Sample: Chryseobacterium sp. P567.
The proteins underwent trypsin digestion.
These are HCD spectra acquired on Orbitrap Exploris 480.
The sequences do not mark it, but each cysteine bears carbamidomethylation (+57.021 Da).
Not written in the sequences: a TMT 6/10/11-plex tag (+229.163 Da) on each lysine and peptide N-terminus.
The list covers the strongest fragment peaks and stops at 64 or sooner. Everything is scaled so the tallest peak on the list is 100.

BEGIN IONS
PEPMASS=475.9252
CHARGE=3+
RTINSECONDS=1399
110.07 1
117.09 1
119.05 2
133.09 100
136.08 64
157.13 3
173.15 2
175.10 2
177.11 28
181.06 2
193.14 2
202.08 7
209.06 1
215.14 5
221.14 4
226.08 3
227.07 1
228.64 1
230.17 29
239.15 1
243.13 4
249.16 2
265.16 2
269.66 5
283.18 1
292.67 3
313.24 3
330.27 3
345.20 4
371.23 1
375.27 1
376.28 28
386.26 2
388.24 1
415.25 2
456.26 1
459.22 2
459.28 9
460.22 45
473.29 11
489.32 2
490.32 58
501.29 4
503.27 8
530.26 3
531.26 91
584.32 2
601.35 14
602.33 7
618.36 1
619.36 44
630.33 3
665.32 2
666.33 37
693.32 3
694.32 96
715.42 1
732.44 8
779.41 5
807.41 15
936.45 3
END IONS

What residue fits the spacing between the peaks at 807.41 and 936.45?
Difference 129.04, in line with glutamate (E) (residue mass 129.04).

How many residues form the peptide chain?
8 residues long.

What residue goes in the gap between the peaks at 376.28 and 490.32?
The gap equals 114.04 and corresponds to asparagine (N), which has a residue mass of 114.04.

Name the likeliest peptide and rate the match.
DDAYLENK 99%

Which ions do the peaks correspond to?
376.28 y1
490.32 y2
619.36 y3
732.44 y4
345.20 b1
460.22 b2
531.26 b3
694.32 b4
807.41 b5
936.45 b6
473.29 y2-NH3
601.35 y3-H2O
602.33 y3-NH3
715.42 y4-NH3
503.27 a3
666.33 a4
779.41 a5
215.14 LE-CO internal
243.13 LE internal
136.08 Y immonium
230.17 whole tag

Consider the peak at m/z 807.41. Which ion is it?
m/z 807.41: b5, the first 5 residues (DDAYL), charge 1+.

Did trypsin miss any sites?
No.

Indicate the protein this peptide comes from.
IucA/IucC family siderophore biosynthesis protein (EU348_10535, A0A411DMM2, Chryseobacterium indologenes), residues 328 to 335.

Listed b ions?
b1, b2, b3, b4, b5 and b6.